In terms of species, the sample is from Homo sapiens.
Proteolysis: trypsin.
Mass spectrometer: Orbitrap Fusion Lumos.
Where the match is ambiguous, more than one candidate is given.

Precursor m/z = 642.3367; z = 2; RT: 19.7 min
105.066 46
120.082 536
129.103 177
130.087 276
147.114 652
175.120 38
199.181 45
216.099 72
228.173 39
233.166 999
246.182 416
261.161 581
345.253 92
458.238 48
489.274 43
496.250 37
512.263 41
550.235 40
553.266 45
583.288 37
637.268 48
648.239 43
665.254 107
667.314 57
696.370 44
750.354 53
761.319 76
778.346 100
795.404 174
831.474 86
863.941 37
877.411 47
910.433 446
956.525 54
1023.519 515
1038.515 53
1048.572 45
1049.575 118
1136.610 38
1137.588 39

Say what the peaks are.
F immonium (120.08), y1-H2O (129.10), y1-NH3 (130.09), y1 (147.11), y2-H2O (228.17), a2 (233.17), y2 (246.18), b2 (261.16), y3 (345.25), b4 (489.27), y4 (496.25), y9++ (512.26), y5 (553.27), y6 (667.31), y7 (795.40), y8 (910.43), y9 (1023.52), y10 (1136.61)

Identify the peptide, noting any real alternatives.
1) FLIDKNGC[+47.9847]VVK (0.90)